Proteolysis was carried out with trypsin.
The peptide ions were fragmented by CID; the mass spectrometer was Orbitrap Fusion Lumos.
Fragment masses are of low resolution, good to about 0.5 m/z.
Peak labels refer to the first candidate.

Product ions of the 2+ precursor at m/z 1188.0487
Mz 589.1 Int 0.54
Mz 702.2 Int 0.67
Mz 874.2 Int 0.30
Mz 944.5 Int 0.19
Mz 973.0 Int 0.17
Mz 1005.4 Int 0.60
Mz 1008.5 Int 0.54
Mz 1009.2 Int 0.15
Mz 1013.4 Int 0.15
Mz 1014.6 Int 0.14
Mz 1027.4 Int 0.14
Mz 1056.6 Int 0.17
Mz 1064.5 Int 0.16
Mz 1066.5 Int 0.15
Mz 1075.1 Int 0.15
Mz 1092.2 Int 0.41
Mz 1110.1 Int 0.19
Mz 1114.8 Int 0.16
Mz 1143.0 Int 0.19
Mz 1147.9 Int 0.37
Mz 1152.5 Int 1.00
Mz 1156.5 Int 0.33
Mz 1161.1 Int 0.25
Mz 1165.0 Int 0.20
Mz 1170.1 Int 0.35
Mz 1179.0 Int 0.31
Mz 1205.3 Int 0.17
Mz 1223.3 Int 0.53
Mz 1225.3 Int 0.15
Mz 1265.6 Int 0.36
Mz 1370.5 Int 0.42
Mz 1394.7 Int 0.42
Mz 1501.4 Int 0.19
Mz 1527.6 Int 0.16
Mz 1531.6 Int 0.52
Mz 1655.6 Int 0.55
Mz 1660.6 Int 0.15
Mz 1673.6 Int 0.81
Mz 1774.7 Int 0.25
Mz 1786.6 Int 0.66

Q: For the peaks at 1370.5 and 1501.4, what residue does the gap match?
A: Subtraction gives 130.9, which matches the residue mass of methionine (M) (131.0).

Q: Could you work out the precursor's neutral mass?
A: Neutral mass: 2374.083 Da; formula: (m/z − 1.00728) × 2.

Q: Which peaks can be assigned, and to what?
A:
1152.5 y_10
1673.6 b_14
702.2 y_6
1786.6 b_15
1005.4 y_9
1655.6 b_14-H2O
589.1 y_5
1223.3 b_10
1531.6 y_13
1394.7 y_12
1370.5 b_11
1092.2 b_9-H2O
1265.6 y_11
1179.0 p-H2O++
874.2 y_8
1774.7 y_15
1501.4 b_12
944.5 y_16++
1110.1 b_9
1205.3 b_10-H2O
1064.5 b_18++
1066.5 y_18++
1660.6 y_14
1009.2 y_17++

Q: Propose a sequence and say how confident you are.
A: ENDEINEHEIFMGDLPLMTK
Match confidence: firm